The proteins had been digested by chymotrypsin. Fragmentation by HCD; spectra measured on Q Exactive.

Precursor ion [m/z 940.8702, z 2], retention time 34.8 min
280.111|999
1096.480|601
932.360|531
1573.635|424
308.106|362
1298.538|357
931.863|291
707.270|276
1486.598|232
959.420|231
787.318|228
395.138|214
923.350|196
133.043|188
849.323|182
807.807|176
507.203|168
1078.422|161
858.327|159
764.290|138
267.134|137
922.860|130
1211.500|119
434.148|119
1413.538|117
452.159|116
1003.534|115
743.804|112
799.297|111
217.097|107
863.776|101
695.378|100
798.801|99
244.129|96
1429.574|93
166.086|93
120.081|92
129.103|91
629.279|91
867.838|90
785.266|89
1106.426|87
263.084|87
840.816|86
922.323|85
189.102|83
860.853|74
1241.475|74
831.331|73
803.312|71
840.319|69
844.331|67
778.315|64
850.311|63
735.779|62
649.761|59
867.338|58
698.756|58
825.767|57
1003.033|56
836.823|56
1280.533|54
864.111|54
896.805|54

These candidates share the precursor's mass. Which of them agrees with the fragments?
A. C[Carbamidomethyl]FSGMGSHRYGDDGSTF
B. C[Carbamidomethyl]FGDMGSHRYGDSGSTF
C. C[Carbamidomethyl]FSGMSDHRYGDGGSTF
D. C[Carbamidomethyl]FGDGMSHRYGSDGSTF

C = C[Carbamidomethyl]FSGMSDHRYGDGGSTF. Matched ions (b and y): 17 for A, 10 for B, 27 for C and 10 for D.

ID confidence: 99%
Identified fragments: y1 166.086, y2 267.134, y8 803.312, y9 959.420, y10 1096.480, y11 1211.500, y12 1298.538, y13 1429.574, y14 1486.598, y14²⁺ 743.804, y15 1573.635, y15²⁺ 787.318, y16²⁺ 860.853, b2 308.106, b3 395.138, b4 452.159, b7 785.266, b8 922.323, b9 1078.422, b10 1241.475, b11²⁺ 649.761, b12 1413.538, b12²⁺ 707.270, b13²⁺ 735.779, b14²⁺ 764.290, b15²⁺ 807.807, b16²⁺ 858.327, y12-H2O 1280.533, y15-H2O²⁺ 778.315, b4-H2O 434.148, b12-NH3²⁺ 698.756, b15-H2O²⁺ 798.801, b15-NH3²⁺ 799.297, b16-H2O²⁺ 849.323, a1 133.043, a2 280.111, p-H2O²⁺ 931.863, p-NH3²⁺ 932.360, immonium F 120.081